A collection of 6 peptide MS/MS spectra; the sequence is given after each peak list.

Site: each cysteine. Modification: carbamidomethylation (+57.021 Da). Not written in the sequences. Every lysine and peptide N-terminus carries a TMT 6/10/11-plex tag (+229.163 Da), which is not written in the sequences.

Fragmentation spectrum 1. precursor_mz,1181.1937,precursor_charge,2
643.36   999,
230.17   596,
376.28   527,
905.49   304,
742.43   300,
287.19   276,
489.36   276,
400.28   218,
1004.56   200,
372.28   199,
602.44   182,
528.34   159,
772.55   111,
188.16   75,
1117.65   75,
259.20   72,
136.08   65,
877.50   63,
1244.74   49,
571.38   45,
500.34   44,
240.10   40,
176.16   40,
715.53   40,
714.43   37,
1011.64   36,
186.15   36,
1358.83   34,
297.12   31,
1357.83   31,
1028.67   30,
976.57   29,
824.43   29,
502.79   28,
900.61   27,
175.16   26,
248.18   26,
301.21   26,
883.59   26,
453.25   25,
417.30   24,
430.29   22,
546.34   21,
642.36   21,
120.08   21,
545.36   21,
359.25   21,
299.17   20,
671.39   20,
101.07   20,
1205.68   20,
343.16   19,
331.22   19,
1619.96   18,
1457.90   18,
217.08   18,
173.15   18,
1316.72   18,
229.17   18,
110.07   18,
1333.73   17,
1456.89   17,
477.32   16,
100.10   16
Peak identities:
- y1+, 376.28
- y2+, 489.36
- y3+, 602.44
- y4+, 715.53
- y5+, 772.55
- y6+, 900.61
- y7+, 1028.67
- y9+, 1244.74
- y10+, 1357.83
- y11+, 1456.89
- y12+, 1619.96
- b1+, 287.19
- b2+, 400.28
- b3+, 528.34
- b4+, 643.36
- b5+, 742.43
- b6+, 905.49
- b7+, 1004.56
- b8+, 1117.65
- b10+, 1333.73
- y1-NH3+, 359.25
- y6-NH3+, 883.59
- y7-NH3+, 1011.64
- a1+, 259.20
- a2+, 372.28
- a3+, 500.34
- a5+, 714.43
- a6+, 877.50
- a7+, 976.57
- internal SE, 217.08
- internal QGL, 299.17
- internal QDV, 343.16
- imm. Q, 101.07
- imm. Y, 136.08
- cleaved tag, 230.17
- y10+ isotope, 1358.83
- y11+ isotope, 1457.90
Top candidate: GIQDVYVLSEQQGLLLK (99%)
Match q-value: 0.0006
Protein: Major vault protein (Mvp, Q9EQK5)
Position in protein: 319-335

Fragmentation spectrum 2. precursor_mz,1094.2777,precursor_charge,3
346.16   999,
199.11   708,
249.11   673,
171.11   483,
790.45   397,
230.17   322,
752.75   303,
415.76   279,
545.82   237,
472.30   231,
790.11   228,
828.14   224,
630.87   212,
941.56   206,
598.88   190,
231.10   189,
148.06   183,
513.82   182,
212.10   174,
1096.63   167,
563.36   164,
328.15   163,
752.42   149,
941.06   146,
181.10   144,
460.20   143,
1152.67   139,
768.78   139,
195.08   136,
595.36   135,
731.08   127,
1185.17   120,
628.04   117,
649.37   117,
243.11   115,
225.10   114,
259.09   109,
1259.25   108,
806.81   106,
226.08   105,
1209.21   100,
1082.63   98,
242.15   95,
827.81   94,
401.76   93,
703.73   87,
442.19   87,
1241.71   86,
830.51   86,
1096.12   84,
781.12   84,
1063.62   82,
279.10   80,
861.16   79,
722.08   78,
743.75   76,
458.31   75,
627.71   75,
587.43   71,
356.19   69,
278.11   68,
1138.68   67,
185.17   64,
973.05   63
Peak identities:
- y1+, 148.06
- y2+, 249.11
- y3+, 346.16
- y4+, 460.20
- b1+, 587.43
- b3+, 830.51
- b3++, 415.76
- b4++, 472.30
- b5++, 545.82
- b6++, 595.36
- b7++, 630.87
- b11++, 973.05
- y2-H2O+, 231.10
- y3-H2O+, 328.15
- y4-H2O+, 442.19
- internal IQN, 356.19
- cleaved tag, 230.17
Top candidate: KNEIM(ox)VAPDKDYFLIVIQNPTE (99%)
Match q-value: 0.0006
Protein: Dynein light chain roadblock-type 1 (Dynlrb1, P62627)
Position in protein: 75-96

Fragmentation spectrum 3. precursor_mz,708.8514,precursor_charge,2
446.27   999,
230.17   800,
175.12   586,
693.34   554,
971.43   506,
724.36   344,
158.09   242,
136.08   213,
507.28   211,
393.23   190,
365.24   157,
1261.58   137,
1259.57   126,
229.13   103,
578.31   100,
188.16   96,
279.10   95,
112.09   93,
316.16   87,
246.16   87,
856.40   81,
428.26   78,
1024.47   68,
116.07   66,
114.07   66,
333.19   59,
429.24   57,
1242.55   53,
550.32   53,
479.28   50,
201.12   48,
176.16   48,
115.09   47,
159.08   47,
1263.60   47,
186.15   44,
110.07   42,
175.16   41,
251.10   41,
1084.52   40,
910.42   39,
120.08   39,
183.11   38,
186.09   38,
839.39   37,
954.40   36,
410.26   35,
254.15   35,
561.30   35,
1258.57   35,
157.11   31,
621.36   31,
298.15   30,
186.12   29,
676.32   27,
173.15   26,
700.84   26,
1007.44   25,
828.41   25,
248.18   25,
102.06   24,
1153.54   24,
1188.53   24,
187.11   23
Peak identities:
- y1+, 175.12
- y2+, 246.16
- y3+, 333.19
- y4+, 446.27
- y5+, 561.30
- y6+, 724.36
- y7+, 839.39
- y8+, 910.42
- y9+, 1024.47
- b1+, 393.23
- b2+, 507.28
- b3+, 578.31
- b4+, 693.34
- b5+, 856.40
- b6+, 971.43
- b7+, 1084.52
- y1-H2O+, 157.11
- y1-NH3+, 158.09
- y2-NH3+, 229.13
- y3-NH3+, 316.16
- y4-H2O+, 428.26
- y4-NH3+, 429.24
- y9-NH3+, 1007.44
- b4-NH3+, 676.32
- b6-NH3+, 954.40
- b8-H2O+, 1153.54
- a1+, 365.24
- a2+, 479.28
- a3+, 550.32
- a5+, 828.41
- internal SA, 159.08
- internal LS-H2O, 183.11
- internal NA, 186.09
- internal LS, 201.12
- internal DY-CO, 251.10
- internal DY, 279.10
- imm. R-NH3, 112.09
- imm. Y, 136.08
- cleaved tag, 230.17
Top candidate: YNADYDLSAR (99%)
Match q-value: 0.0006
Protein: Metaxin-1 (Mtx1, P47802)
Position in protein: 79-88

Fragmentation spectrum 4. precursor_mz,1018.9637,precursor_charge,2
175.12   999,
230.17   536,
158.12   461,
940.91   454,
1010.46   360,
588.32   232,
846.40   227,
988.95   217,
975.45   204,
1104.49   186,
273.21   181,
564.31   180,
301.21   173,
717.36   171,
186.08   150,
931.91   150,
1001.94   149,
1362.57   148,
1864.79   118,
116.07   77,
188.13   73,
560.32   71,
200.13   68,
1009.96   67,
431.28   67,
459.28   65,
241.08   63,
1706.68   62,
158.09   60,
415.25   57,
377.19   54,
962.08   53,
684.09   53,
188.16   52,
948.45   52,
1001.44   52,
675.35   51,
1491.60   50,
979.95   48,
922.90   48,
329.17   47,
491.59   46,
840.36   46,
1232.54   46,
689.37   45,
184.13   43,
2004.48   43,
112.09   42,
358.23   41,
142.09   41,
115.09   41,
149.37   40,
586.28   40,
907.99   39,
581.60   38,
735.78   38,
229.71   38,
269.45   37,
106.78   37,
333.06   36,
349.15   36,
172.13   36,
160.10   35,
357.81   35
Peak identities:
- y1+, 175.12
- y5+, 675.35
- y13++, 840.36
- b1+, 301.21
- b2+, 358.23
- b3+, 459.28
- b4+, 588.32
- b5+, 717.36
- b6+, 846.40
- b7+, 975.45
- b8+, 1104.49
- b10+, 1362.57
- b14++, 931.91
- y1-NH3+, 158.09
- b14-H2O++, 922.90
- a1+, 273.21
- a3+, 431.28
- a4+, 560.32
- a5+, 689.37
- precursor-H2O++, 1009.96
- precursor-NH3++, 1010.46
- imm. R-NH3, 112.09
- cleaved tag, 230.17
Top candidate: AGTEEEEEEEEQSRR (99%)
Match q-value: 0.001
Protein: Proteasome assembly chaperone 1 (Psmg1, Q9JK23)
Position in protein: 16-30

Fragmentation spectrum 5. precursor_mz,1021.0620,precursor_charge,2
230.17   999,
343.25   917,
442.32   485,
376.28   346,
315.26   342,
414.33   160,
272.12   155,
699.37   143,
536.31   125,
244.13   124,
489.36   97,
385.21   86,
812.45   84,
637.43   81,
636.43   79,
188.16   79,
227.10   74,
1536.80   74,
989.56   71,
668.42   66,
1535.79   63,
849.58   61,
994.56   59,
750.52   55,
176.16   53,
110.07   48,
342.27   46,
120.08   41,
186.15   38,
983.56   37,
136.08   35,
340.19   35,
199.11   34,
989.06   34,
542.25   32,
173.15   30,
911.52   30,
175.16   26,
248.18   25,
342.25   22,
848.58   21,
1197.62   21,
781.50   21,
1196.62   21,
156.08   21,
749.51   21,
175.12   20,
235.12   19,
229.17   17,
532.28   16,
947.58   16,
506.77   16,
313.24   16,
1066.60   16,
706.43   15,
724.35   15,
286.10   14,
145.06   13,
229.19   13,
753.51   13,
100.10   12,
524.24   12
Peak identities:
- y1+, 376.28
- y2+, 536.31
- y3+, 699.37
- y4+, 812.45
- y5+, 911.52
- b1+, 343.25
- b2+, 442.32
- b4+, 668.42
- b5+, 781.50
- b7+, 983.56
- y6-CH4SO+, 994.56
- y8-CH4SO+, 1196.62
- y11-CH4SO+, 1535.79
- b8-CH4SO+, 1066.60
- a1+, 315.26
- a2+, 414.33
- a5+, 753.51
- precursor-CH4SO++, 989.06
- internal PE-CO, 199.11
- internal PE, 227.10
- internal PEL, 340.19
- internal PELSD, 542.25
- imm. Y, 136.08
- cleaved tag, 230.17
- precursor-CH4SO++ isotope, 989.56
- y8-CH4SO+ isotope, 1197.62
- y11-CH4SO+ isotope, 1536.80
Top candidate: LVPELSDM(ox)VIYCK (99%)
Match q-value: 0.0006
Protein: 1-phosphatidylinositol 4,5-bisphosphate phosphodiesterase delta-1 (Plcd1, Q8R3B1)
Position in protein: 488-500

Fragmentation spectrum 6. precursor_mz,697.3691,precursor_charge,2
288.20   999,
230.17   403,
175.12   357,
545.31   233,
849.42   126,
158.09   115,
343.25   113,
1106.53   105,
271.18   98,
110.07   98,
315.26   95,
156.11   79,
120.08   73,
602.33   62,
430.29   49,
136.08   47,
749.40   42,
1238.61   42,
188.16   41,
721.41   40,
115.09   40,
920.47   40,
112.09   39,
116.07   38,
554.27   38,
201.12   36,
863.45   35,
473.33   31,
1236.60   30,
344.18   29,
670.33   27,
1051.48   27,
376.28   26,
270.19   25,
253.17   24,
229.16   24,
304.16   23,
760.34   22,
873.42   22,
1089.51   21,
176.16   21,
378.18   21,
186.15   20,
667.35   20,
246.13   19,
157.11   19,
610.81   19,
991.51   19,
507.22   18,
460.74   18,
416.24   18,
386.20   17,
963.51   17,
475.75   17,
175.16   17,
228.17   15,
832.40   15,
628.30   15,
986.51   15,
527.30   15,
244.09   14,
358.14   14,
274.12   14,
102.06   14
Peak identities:
- y1+, 175.12
- y2+, 288.20
- y8+, 849.42
- y10+, 1051.48
- b1+, 343.25
- b2+, 430.29
- b3+, 545.31
- b4+, 602.33
- b5+, 749.40
- b6+, 863.45
- b7+, 920.47
- b8+, 991.51
- b9+, 1106.53
- y1-H2O+, 157.11
- y1-NH3+, 158.09
- y2-H2O+, 270.19
- y2-NH3+, 271.18
- y3-NH3+, 386.20
- y6-NH3+, 628.30
- y8-NH3+, 832.40
- b3-H2O+, 527.30
- b9-NH3+, 1089.51
- a1+, 315.26
- a5+, 721.41
- a8+, 963.51
- internal GAD, 244.09
- internal NGAD, 358.14
- imm. R-NH3, 112.09
- imm. F, 120.08
- cleaved tag, 230.17
Top candidate: LSDGFNGADLR (99%)
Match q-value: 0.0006
Protein: 26S proteasome regulatory subunit 10B (Psmc6, P62334)
Position in protein: 334-344

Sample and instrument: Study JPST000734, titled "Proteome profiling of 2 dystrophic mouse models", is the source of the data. Organism: Mus musculus. The proteins were cleaved with trypsin. Fragmentation was carried out by HCD, with Q Exactive as the instrument.